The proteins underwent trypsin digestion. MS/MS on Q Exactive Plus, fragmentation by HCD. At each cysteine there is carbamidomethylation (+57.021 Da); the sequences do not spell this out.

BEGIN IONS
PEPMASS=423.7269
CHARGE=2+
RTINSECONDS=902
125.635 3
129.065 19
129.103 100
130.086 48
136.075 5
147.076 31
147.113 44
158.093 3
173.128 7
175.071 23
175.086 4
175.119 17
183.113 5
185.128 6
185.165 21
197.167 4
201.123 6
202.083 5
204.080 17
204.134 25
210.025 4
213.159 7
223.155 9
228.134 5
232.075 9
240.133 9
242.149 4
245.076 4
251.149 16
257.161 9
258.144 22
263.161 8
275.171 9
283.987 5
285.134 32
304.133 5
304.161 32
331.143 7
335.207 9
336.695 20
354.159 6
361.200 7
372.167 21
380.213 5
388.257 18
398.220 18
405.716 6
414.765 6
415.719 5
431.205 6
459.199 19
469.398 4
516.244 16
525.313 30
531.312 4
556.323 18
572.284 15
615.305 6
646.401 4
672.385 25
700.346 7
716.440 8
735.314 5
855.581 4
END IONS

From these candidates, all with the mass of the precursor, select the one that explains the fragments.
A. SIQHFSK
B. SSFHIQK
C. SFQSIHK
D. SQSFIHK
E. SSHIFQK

Final answer: B, SSFHIQK. Matched b and y fragment ions: 4 for A, 12 for B, 3 for C, 3 for D and 8 for E.

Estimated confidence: 99%
Matched peaks: 129.103: y1-H2O, 130.086: y1-NH3, 147.076: a2, 147.113: y1, 175.071: b2, 257.161: y2-H2O, 258.144: y2-NH3, 263.161: y4^2, 275.171: y2, 304.133: b3-H2O, 336.695: y5^2, 354.159: int. SFH-H2O, 372.167: int. SFH, 380.213: y6^2, 388.257: y3, 398.220: int. FHI, 431.205: a4, 459.199: b4, 525.313: y4, 572.284: b5, 672.385: y5, 700.346: b6